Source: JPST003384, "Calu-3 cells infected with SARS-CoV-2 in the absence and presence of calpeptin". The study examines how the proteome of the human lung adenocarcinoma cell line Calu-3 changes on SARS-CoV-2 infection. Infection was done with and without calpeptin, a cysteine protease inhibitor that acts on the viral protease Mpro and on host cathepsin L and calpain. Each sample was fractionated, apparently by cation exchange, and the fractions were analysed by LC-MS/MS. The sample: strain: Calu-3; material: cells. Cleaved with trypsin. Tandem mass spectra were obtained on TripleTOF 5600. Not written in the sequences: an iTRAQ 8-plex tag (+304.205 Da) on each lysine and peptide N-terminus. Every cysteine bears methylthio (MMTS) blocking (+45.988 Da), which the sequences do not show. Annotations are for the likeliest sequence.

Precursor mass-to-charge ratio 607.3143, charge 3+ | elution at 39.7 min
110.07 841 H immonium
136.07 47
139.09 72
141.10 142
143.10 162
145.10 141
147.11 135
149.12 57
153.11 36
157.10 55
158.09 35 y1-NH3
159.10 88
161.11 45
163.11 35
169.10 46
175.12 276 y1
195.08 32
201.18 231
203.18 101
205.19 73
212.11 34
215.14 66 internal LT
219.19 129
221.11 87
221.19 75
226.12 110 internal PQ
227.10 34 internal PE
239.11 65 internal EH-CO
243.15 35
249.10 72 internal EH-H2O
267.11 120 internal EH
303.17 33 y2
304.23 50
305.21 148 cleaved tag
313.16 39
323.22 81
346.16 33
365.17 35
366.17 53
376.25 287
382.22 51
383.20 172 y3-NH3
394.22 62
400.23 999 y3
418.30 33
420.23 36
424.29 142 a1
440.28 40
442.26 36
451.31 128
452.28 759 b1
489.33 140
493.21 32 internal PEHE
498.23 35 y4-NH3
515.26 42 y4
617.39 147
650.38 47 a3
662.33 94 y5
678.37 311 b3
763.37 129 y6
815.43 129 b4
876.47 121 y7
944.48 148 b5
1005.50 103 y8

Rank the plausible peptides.
FPEHELTFDPQR, 99%

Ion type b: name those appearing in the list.
b1, b3, b4 and b5.

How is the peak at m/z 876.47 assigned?
At m/z 876.47 the ion is y7, which denotes the last 7 residues (LTFDPQR), charge 1+.

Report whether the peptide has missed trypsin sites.
No missed cleavages.